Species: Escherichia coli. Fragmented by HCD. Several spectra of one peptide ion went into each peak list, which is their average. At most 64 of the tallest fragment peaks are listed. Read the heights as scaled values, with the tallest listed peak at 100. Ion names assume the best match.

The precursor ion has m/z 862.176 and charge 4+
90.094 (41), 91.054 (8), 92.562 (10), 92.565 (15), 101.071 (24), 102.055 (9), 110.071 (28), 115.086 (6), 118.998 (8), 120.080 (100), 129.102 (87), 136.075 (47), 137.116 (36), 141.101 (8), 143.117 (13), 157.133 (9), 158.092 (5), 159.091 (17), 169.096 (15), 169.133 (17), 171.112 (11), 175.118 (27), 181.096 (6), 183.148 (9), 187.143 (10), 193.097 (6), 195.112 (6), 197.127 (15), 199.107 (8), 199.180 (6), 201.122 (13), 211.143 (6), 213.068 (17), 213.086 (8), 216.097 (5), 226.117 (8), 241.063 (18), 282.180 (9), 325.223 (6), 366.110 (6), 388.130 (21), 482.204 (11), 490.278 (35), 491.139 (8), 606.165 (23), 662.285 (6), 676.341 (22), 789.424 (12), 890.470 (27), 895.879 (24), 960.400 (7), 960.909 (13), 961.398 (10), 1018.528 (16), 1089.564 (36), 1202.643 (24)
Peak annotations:
* 175.118 = y1 +R
* 490.278 = y4 +MAL
* 676.341 = y6 +AD
* 789.424 = y7 +I
* 890.470 = y8 +T
* 1018.528 = y9 +Q
* 1089.564 = y10 +A
* 1202.643 = y11 +L
* 241.063 = b2 +C(+39.99)P
* 388.130 = b3 +F
* 491.139 = b4 +C
* 606.165 = b5 +D
* 895.879 = b17^2
* 960.400 = b18^2 +E
* 158.092 = y1-NH3
* 213.068 = a2
* 141.101 = internal-AP-CO
* 143.117 = internal-VA-CO
* 169.096 = internal-AP
* 169.133 = internal-PV-CO
* 171.112 = internal-VA
* 197.127 = internal-PV
* 213.086 = internal-PD
* 325.223 = internal-PVK
* 366.110 = internal-FCD
* 101.071 = imm(Q)
* 102.055 = imm(E)
* 110.071 = imm(H)
* 120.080 = imm(F)
* 960.909 = b18^2 iso1
* 961.398 = b18^2 iso2
Matches: {"C(+39.99)PFCDVAHGRPVAPDANEPVKLAQTIADMALR": "90%"}
PTMs: cyclised carbamidomethylation on C1; Calculated monoisotopic mass: 3444.6741 Da; Intensity explained: 61%; Bond coverage: 14 of 31